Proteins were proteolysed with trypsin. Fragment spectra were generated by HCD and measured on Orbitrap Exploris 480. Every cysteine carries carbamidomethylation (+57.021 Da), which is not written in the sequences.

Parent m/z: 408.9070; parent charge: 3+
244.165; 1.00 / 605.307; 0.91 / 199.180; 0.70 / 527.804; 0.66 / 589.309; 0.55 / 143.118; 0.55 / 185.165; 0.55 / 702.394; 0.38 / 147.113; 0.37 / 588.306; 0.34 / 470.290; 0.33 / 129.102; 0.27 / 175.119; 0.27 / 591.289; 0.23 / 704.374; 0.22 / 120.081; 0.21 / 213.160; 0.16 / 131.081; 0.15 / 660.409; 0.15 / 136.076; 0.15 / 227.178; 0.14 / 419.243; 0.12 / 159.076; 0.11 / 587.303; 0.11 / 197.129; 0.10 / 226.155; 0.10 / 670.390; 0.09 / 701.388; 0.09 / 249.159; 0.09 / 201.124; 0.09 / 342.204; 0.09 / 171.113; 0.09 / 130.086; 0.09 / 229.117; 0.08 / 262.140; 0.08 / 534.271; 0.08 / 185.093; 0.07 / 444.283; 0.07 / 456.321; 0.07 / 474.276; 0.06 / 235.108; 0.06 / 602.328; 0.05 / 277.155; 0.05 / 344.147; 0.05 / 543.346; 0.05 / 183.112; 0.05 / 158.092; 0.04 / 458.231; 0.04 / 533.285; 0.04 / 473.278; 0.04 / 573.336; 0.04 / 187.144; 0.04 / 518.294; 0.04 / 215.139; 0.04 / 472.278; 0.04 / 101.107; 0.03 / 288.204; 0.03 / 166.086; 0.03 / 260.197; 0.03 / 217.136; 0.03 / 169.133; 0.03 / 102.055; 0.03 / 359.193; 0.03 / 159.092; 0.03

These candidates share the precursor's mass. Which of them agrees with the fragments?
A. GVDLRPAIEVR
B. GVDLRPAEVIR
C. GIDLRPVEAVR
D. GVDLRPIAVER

C

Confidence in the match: confident
Identified fragments: 102.055 is immonium E, 143.118 is a2, 158.092 is y1-NH3, 171.113 is b2, 175.119 is y1, 470.290 is y8²⁺, 527.804 is y9²⁺, 573.336 is y5, 670.390 is y6